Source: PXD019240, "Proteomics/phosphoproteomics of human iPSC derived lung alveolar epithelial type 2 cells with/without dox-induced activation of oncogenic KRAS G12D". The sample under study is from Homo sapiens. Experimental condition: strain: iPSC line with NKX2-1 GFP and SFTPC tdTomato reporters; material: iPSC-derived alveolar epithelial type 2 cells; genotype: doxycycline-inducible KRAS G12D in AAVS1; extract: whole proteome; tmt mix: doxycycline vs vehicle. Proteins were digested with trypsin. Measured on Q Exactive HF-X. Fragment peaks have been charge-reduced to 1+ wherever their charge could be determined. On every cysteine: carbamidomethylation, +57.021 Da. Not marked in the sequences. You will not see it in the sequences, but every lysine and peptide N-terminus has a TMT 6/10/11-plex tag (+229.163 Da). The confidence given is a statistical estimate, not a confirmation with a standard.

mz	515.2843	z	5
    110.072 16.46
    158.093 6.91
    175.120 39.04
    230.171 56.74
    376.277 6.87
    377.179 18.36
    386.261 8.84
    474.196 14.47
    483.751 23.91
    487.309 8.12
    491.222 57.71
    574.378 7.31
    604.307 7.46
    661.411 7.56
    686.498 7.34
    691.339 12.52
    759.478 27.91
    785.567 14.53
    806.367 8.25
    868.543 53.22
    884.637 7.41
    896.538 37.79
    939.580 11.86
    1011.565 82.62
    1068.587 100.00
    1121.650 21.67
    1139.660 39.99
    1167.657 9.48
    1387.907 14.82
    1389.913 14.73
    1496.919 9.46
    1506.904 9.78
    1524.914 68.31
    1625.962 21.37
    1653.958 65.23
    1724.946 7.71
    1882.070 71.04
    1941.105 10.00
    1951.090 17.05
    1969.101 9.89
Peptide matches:
* DKGHDGVKELDSLNSDR | 0.99
Calculated mass: 2571.3861 Da | Precursor error: -0.4 ppm | Share of listed intensity explained: 85% | Cleavages seen: 13 of 16 | Protein match: D-beta-hydroxybutyrate dehydrogenase, mitochondrial (BDH1, Q02338) | Residues: 90-106 | Protein's organism: Homo sapiens | Stretches of unproven order: D1-G3, S15-D16
Peak identities:
110.072  imm. H
158.093  y1-17
175.120  y1
230.171  tag ion
377.179  y3
474.196  y4-17
487.309  internal KE
491.222  y4
604.307  y5
691.339  y6
759.478  b3
806.367  y7
868.543  a4
896.538  b4
1011.565  b5
1068.587  b6
1139.660  a7
1167.657  b7
1496.919  a8
1506.904  b8-18
1524.914  b8
1625.962  a9
1653.958  b9
1882.070  b11
1941.105  a12
1951.090  b12-18
1969.101  b12